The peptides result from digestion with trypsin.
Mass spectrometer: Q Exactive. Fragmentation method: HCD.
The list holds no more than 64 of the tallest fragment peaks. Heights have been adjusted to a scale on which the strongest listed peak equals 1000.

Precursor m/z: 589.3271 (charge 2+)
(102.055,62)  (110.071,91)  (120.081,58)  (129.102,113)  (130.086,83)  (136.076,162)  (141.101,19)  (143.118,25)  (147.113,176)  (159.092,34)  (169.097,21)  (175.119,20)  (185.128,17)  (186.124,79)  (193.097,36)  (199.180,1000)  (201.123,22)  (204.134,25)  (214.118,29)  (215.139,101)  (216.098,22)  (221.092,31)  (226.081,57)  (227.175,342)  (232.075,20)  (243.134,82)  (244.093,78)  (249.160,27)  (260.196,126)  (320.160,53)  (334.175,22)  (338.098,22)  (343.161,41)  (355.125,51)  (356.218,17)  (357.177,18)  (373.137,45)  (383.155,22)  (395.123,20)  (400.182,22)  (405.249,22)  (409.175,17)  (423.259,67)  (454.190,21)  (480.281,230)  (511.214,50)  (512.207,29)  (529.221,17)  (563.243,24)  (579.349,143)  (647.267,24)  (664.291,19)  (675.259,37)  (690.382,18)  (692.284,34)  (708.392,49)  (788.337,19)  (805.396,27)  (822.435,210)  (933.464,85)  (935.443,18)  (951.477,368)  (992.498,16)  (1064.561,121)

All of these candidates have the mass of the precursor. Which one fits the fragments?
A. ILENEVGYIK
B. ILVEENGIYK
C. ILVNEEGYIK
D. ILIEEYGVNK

Which one? A, ILENEVGYIK. The b and y ions that match come to 11 for A, 6 for B, 7 for C and 4 for D.

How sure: high
Fragment annotation:
| m/z | ion |
|---|---|
| 199.180 | a2 |
| 951.477 | y8 |
| 227.175 | b2 |
| 480.281 | y4 |
| 822.435 | y7 |
| 147.113 | y1 |
| 136.076 | immonium Y |
| 579.349 | y5 |
| 260.196 | y2 |
| 1064.561 | y9 |
| 129.102 | y1-H2O |
| 215.139 | LE-CO internal |
| 933.464 | y8-H2O |
| 130.086 | y1-NH3 |
| 243.134 | LE internal |
| 244.093 | EN internal |
| 423.259 | y3 |
| 102.055 | immonium E |
| 226.081 | EN-H2O internal |
| 320.160 | VGY internal |
| 355.125 | ENE-H2O internal |
| 708.392 | y6 |
| 373.137 | ENE internal |
| 343.161 | NEV internal |
| 193.097 | GY-CO internal |
| 221.092 | GY internal |
| 400.182 | NEVG internal |
| 405.249 | y3-H2O |
| 334.175 | GYI internal |
| 216.098 | EN-CO internal |
| 690.382 | y6-H2O |
| 357.177 | LEN internal |
| 356.218 | b3 |